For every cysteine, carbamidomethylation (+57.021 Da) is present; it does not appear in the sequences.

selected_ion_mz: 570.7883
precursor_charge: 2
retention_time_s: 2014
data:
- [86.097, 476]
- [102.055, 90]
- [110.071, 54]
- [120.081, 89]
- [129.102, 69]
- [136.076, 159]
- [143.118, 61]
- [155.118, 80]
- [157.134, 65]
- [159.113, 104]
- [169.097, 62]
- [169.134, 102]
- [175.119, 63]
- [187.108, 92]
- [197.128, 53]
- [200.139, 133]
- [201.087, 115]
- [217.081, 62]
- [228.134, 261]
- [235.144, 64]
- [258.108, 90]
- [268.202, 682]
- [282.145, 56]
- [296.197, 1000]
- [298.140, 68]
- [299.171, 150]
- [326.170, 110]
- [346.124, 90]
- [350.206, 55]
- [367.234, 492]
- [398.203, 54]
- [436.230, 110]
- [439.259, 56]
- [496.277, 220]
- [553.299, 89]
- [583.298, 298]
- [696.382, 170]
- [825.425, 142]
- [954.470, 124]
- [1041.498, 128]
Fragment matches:
| m/z | ion |
|---|---|
| 175.12 | y(1)+ +R |
| 436.23 | y(3)+ +FN |
| 583.30 | y(4)+ +F |
| 696.38 | y(5)+ +I |
| 825.43 | y(6)+ +E |
| 954.47 | y(7)+ +E |
| 1041.50 | y(8)+ +S |
| 187.11 | b(2)+ +VS |
| 169.10 | b(2)-H2O+ |
| 298.14 | b(3)-H2O+ |
| 159.11 | a(2)+ |
| 346.12 | internal SEE |
| 86.10 | immonium L/I |
| 102.06 | immonium E |
| 120.08 | immonium F |
Proposed peptide: VSEEIFFNR
Assignment confidence: confident
Formula: C52H77N13O16 | Calculated mass: 1139.5611 Da | Bonds covered: 7 of 8 | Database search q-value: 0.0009 | Neutral mass: 1139.562 Da | Residues the ladder does not order: F7-N8

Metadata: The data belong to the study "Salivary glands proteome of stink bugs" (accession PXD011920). The sample: material: salivary glands (mature females); extract: soluble protein, trypsin digest. Proteolysis: trypsin. MS/MS acquired on Q Exactive Plus.